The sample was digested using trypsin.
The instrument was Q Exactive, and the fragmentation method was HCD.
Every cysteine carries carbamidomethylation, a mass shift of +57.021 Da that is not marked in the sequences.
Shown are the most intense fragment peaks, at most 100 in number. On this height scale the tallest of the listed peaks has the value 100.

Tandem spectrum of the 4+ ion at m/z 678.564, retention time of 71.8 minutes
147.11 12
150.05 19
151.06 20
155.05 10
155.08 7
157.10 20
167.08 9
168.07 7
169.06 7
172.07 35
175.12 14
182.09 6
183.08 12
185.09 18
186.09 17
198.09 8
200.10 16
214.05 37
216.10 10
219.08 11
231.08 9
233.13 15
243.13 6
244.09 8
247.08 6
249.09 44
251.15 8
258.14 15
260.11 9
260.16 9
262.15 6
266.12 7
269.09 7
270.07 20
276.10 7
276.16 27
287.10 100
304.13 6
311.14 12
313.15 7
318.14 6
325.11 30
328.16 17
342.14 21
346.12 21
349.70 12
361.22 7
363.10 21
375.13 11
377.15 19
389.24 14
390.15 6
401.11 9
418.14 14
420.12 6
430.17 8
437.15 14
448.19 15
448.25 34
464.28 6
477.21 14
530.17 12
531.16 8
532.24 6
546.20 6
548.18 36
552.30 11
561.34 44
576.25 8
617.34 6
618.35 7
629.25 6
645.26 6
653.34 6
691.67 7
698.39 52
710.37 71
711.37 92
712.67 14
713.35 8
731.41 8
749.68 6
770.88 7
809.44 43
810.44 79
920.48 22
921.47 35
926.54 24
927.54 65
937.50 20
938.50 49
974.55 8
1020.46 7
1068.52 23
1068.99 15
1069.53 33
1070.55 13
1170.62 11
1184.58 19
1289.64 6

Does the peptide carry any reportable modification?
Yes (oxidation on M2 and oxidation on M10).

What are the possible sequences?
1. TM(ox)QAQPYSTM(ox)HNSNNYLHLSVSR 99%

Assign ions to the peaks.
  175.12 y1
  262.15 y2
  361.22 y3
  448.25 y4
  561.34 y5
  698.39 y6
  349.70 y6++
  974.55 y8
  1289.64 y11
  770.88 y13++
  1068.52 y18++
  712.67 y18+++
  249.09 b2
  377.15 b3
  448.19 b4
  576.25 b5
  185.09 b2-CH4SO
  231.08 b2-H2O
  313.15 b3-CH4SO
  430.17 b4-H2O

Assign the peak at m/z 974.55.
m/z 974.55 is labelled y8, which refers to the last 8 residues (YLHLSVSR), charge 1+.